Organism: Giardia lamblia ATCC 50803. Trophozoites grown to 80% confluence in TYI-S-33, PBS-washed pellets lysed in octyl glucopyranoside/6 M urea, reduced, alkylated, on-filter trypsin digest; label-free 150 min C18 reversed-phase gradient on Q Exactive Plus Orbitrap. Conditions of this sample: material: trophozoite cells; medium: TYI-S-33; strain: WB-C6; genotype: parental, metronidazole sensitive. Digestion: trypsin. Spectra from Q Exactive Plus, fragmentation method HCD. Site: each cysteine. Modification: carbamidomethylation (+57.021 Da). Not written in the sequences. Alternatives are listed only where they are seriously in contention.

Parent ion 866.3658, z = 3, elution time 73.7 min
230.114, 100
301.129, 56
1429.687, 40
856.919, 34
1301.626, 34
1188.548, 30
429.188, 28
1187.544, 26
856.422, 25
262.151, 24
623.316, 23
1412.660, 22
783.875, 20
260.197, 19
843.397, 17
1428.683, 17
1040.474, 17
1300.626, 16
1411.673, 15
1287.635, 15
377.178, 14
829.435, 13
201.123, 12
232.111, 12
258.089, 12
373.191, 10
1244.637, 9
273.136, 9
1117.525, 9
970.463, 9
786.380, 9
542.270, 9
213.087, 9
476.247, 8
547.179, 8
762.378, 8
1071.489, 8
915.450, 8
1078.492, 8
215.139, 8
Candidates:
  PCSDSPDYDCIGLFNNHTEDIK | very likely
PTMs: only the fixed ones | Calculated monoisotopic mass: 2596.0846 Da | Explained intensity: 13% | Bonds covered: 7 of 21 | Order taken from the database: P1-C2, S3-S5, P6-I11, G12-L13, N16-D20, I21-K22
Fragment ions:
258.089 → b2
260.197 → y2
547.179 → b5
856.422 → y7
970.463 → y8
1117.525 → y9
1287.635 → y11